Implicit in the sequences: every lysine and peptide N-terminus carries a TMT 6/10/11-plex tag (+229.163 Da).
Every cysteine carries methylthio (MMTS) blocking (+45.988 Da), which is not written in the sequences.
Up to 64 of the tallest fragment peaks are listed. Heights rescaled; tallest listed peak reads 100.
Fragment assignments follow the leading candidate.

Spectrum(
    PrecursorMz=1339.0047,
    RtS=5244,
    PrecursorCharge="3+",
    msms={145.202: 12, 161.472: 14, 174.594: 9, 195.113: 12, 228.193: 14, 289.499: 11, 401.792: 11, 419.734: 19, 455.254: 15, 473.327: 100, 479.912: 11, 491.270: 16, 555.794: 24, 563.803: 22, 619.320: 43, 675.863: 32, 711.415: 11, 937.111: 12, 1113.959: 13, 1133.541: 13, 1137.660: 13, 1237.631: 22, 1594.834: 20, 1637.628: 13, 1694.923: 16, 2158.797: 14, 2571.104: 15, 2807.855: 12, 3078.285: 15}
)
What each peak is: 195.113: PP internal, 419.734: b5++, 455.254: b6++, 473.327: y2+, 619.320: b9++, 675.863: b10++, 1237.631: b9+, 1594.834: b12+
Leading candidate: EITHQAAEQLMLPPALGDLLMDEYMGSNEDPK
Conf.: toss-up, 60%
Precursor neutral mass: 4013.992 Da

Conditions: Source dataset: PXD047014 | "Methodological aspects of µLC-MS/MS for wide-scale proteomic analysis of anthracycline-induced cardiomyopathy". The sample material stems from Oryctolagus cuniculus. Sample details: strain: New Zealand White; material: left ventricular myocardium; tmt channels: daunorubicin-treated and saline control, 3 animals each. Enzymatic digestion was performed using trypsin. Acquired on Q Exactive with HCD.